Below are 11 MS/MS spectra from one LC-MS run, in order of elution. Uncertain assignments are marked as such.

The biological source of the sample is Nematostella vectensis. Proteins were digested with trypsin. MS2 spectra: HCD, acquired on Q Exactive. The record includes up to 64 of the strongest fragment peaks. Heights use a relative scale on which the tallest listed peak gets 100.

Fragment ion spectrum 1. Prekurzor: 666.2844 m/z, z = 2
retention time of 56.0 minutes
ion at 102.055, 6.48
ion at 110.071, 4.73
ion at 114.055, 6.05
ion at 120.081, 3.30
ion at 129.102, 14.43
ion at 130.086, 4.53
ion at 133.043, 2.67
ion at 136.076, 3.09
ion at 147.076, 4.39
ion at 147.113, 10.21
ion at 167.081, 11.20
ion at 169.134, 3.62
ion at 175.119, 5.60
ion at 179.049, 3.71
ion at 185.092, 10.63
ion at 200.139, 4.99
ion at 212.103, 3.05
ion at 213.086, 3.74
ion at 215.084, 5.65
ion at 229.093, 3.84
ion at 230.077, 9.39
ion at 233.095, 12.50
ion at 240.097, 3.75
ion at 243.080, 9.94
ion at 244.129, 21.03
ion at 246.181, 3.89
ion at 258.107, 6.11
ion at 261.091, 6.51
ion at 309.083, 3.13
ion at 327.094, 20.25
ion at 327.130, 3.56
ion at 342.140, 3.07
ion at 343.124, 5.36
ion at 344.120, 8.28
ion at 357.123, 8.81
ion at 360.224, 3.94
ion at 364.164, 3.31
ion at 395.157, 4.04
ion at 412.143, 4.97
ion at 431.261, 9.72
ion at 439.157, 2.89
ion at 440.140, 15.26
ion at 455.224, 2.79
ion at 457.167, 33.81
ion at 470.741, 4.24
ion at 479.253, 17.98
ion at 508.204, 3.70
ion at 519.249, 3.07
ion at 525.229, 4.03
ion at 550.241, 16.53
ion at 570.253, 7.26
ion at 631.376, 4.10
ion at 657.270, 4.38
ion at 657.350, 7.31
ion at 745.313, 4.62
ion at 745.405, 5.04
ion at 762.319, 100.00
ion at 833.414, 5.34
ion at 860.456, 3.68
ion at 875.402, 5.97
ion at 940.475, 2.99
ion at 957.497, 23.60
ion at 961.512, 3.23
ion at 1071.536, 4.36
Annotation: none
Best match: unknown

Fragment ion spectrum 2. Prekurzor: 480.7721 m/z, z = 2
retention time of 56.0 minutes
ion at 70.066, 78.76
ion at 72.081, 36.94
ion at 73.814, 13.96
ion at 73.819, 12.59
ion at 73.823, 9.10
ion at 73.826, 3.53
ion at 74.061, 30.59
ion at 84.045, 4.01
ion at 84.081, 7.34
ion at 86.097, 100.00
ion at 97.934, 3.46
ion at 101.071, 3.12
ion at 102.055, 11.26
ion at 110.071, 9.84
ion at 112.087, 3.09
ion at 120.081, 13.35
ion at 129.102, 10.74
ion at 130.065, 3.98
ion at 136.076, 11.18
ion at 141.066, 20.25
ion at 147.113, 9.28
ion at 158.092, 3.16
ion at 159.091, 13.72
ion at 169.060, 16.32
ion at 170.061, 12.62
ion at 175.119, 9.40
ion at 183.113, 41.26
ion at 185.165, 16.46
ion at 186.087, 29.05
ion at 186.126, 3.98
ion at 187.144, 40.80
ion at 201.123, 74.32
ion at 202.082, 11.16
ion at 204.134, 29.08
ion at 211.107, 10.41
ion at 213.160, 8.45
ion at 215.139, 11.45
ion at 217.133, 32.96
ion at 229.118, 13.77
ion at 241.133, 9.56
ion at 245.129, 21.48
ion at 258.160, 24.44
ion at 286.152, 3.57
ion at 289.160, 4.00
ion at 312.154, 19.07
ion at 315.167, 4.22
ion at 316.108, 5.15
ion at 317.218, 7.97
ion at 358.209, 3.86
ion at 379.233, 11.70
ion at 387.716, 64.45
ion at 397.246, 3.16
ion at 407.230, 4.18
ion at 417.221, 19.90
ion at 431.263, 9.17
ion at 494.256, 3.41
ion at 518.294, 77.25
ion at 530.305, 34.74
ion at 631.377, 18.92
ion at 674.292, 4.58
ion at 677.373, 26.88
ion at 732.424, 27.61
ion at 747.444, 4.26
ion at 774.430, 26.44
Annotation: none
Best match: unassigned

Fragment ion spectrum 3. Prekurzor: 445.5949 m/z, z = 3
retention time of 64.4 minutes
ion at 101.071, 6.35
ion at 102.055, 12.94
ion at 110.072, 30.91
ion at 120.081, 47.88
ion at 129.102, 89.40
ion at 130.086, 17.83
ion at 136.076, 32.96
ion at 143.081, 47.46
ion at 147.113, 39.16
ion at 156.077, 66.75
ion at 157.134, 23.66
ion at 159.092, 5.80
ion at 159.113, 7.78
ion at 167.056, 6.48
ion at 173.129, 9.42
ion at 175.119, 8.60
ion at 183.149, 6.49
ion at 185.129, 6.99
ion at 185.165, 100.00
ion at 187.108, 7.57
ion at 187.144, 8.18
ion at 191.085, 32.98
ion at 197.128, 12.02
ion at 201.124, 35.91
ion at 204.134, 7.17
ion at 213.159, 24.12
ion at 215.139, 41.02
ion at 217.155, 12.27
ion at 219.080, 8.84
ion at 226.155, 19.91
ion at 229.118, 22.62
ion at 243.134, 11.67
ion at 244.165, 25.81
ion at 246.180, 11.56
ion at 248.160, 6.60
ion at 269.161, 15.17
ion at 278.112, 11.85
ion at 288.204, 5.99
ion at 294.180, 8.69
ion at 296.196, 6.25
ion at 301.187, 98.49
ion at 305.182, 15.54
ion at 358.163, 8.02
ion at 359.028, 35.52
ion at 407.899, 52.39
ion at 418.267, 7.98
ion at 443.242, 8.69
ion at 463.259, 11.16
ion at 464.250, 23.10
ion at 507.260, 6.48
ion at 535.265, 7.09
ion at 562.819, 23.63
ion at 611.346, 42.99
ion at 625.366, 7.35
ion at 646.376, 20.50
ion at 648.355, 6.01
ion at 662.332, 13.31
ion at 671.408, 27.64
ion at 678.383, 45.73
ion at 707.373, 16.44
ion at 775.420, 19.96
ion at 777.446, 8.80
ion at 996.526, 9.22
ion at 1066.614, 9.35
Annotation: none
Best match: unknown

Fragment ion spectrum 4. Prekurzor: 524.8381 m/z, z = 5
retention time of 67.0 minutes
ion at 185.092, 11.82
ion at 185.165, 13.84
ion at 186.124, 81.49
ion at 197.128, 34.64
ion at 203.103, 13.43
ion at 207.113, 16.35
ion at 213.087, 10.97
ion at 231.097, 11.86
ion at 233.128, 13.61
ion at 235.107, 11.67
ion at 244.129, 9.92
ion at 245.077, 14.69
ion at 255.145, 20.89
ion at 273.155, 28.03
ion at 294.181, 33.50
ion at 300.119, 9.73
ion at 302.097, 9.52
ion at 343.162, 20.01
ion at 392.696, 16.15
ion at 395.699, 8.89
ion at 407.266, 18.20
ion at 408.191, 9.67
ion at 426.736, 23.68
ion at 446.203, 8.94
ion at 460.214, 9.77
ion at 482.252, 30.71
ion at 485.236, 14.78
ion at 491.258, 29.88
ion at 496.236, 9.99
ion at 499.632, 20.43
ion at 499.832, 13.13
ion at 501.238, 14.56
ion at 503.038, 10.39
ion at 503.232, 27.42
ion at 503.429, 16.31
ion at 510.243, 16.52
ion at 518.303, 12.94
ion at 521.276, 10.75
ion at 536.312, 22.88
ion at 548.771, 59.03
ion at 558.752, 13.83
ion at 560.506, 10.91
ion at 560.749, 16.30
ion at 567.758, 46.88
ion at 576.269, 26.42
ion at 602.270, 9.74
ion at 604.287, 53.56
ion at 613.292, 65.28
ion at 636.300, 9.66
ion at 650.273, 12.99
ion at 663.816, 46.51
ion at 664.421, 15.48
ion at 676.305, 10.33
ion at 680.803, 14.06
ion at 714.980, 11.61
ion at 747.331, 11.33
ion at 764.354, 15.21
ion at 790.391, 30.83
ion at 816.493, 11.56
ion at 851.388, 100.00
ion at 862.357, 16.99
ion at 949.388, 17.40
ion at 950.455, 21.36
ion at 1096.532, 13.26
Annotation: none
Best match: no confident match

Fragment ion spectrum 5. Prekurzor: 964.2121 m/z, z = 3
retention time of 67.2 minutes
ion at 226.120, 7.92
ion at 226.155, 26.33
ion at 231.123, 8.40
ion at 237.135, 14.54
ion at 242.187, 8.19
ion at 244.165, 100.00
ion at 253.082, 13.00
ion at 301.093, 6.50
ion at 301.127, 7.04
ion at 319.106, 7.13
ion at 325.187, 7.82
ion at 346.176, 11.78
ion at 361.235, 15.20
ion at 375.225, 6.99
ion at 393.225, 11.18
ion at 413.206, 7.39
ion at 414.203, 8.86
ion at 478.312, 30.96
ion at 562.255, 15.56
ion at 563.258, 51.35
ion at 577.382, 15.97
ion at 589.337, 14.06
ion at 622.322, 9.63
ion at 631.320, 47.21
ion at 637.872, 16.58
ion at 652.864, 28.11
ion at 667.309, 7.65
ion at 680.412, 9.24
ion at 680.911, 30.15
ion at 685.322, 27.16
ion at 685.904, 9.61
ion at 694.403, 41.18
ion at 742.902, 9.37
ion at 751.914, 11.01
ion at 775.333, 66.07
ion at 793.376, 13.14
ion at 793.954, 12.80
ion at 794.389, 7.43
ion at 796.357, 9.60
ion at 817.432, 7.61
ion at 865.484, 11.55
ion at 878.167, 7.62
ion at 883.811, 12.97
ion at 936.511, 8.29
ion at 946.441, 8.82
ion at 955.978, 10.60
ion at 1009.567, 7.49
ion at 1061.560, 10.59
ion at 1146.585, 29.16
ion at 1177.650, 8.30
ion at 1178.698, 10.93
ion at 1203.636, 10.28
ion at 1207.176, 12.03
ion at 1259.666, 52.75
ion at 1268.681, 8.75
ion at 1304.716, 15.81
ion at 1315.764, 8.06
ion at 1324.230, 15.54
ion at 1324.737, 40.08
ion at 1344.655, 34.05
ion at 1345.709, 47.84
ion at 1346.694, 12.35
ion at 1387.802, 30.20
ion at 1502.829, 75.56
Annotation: none
Best match: no peptide assigned

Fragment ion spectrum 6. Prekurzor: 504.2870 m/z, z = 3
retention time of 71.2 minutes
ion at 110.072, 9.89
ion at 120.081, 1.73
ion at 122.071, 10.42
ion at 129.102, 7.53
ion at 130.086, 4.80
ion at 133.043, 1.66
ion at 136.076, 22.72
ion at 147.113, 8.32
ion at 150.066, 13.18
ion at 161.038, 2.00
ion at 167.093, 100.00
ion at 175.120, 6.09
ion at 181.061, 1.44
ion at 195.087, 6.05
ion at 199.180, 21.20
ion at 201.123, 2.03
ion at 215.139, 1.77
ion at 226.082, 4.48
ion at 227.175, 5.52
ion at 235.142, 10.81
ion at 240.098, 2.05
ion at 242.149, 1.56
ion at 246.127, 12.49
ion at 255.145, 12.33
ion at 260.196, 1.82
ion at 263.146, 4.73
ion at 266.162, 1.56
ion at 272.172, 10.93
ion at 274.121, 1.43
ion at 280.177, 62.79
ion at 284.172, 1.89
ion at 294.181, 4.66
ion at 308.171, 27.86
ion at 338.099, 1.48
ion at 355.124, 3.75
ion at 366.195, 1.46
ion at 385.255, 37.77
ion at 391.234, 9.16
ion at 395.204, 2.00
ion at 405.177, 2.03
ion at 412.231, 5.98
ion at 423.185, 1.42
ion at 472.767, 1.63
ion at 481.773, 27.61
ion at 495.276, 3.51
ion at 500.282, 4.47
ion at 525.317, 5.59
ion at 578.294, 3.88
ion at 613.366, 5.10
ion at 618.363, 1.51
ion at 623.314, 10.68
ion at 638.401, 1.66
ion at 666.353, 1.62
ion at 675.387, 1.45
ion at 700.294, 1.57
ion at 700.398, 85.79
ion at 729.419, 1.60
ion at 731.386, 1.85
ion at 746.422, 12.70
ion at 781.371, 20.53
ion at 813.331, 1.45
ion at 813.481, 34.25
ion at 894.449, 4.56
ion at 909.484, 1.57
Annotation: none
Best match: no reliable match

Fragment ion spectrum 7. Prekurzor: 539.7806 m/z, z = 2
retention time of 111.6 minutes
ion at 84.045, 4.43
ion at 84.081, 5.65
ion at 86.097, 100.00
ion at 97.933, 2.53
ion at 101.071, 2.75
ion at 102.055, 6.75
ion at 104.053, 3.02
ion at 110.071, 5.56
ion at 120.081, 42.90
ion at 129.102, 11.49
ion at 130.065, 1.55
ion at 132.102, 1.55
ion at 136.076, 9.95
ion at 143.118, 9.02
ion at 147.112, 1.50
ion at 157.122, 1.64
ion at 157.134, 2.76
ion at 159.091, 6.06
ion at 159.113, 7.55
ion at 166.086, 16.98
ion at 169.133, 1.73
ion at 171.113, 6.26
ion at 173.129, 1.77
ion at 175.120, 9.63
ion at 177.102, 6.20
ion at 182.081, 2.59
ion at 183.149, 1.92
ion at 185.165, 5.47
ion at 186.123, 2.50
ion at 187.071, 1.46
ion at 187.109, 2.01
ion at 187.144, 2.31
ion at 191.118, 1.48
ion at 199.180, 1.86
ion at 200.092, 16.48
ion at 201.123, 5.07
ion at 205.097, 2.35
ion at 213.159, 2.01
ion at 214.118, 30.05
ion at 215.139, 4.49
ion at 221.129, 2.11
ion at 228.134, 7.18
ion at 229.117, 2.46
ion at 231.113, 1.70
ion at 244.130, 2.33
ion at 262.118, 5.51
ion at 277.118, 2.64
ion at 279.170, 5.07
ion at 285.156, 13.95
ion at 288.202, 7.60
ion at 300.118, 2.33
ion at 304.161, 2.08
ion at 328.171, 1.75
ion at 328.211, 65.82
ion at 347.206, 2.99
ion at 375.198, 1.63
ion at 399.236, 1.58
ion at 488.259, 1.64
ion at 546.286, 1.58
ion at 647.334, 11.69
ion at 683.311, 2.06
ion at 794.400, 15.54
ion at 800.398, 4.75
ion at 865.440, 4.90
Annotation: none
Best match: no reliable match

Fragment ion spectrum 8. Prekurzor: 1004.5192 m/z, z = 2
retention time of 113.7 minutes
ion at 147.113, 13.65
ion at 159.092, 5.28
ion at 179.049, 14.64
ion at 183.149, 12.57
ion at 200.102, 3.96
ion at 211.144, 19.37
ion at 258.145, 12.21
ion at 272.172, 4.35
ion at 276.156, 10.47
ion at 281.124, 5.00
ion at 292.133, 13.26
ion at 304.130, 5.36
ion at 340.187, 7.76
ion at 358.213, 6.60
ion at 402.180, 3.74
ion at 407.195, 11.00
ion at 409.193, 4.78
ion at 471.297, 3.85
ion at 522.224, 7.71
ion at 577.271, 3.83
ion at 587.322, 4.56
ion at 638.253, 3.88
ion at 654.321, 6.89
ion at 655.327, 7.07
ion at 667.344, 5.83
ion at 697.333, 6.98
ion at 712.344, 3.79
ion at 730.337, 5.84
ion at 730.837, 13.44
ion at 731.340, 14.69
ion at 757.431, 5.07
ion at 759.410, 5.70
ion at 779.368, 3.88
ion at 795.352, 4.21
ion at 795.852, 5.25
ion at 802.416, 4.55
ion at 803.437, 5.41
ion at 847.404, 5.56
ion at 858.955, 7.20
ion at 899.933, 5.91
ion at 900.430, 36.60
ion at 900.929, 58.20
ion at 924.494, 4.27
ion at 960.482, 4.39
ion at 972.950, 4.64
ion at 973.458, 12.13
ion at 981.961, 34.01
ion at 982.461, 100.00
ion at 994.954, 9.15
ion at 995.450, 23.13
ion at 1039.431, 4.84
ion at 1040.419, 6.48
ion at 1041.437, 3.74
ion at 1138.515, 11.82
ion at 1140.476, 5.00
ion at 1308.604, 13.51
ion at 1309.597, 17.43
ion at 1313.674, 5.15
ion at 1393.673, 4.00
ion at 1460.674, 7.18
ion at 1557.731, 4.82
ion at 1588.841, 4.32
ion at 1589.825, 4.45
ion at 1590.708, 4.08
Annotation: none
Best match: none found

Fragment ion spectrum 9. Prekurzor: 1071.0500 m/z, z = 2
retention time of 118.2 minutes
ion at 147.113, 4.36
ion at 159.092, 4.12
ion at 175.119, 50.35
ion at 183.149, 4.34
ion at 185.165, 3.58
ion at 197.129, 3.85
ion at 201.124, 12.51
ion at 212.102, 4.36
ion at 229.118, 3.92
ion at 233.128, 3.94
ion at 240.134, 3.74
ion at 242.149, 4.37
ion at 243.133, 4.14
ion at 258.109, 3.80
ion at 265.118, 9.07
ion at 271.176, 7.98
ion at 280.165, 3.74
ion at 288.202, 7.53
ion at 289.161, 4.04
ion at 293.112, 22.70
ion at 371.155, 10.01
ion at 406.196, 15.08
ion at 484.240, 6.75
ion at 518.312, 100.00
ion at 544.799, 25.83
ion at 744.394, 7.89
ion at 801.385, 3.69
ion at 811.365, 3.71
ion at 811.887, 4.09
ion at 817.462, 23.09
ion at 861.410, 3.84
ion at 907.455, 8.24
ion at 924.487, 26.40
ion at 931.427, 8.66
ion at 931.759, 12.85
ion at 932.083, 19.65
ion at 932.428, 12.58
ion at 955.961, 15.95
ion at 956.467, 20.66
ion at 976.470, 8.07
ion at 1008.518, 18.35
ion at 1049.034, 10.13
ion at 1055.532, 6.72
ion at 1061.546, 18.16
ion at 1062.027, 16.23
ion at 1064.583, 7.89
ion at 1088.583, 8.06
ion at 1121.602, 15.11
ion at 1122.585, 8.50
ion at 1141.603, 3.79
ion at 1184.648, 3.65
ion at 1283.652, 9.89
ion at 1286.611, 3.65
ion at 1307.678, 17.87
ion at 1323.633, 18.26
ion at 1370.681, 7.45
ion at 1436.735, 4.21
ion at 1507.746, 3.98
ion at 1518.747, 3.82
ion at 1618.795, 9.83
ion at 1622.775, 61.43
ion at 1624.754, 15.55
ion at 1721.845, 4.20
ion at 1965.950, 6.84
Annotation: none
Best match: unknown

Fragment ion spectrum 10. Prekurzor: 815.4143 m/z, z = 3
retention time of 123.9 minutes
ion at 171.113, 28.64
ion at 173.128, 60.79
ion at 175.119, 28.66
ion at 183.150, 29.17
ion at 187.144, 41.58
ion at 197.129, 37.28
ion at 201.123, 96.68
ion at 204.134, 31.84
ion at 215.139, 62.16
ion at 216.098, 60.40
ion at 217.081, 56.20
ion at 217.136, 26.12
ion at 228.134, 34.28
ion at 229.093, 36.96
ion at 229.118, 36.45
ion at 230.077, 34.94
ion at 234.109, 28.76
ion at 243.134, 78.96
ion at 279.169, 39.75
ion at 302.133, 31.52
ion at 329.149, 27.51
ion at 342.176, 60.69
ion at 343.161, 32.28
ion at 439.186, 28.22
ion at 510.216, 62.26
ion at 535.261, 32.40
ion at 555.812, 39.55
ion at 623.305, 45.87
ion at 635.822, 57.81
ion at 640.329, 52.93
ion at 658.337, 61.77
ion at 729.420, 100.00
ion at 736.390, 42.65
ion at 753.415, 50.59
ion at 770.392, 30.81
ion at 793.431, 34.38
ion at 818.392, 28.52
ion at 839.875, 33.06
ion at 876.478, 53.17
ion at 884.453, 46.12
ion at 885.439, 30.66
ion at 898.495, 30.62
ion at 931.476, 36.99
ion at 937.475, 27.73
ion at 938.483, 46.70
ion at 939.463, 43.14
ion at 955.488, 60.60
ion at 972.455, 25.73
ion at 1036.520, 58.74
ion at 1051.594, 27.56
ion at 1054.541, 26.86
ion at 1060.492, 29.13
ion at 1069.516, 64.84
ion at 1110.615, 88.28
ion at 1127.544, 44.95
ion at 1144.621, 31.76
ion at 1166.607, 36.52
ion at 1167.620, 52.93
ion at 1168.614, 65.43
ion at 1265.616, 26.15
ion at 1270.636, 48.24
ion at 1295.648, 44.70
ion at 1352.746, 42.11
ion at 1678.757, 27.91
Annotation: none
Best match: unknown

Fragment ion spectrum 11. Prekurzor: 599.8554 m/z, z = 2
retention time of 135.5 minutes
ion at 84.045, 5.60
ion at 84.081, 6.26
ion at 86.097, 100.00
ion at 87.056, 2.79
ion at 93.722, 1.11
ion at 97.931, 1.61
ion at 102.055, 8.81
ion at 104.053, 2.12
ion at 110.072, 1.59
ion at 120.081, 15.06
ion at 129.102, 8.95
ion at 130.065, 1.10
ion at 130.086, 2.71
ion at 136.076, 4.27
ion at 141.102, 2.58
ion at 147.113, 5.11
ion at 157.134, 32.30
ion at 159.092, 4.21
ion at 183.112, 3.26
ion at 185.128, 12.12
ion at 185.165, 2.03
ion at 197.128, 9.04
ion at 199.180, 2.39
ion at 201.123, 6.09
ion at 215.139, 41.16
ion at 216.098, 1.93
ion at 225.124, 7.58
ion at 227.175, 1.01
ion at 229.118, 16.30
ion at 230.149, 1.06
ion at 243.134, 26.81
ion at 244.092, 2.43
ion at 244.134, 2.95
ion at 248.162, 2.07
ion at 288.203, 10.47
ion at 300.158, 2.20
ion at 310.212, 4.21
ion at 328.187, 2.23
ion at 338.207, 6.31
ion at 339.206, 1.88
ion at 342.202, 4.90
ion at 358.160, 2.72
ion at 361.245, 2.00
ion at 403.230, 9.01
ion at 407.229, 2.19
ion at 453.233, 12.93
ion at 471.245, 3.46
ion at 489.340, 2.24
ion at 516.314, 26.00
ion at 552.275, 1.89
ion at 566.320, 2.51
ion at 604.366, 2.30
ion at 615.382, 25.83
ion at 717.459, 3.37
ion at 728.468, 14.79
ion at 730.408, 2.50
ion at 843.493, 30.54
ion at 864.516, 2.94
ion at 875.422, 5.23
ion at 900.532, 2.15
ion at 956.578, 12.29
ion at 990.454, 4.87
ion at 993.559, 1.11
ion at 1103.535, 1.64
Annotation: none
Best match: not identified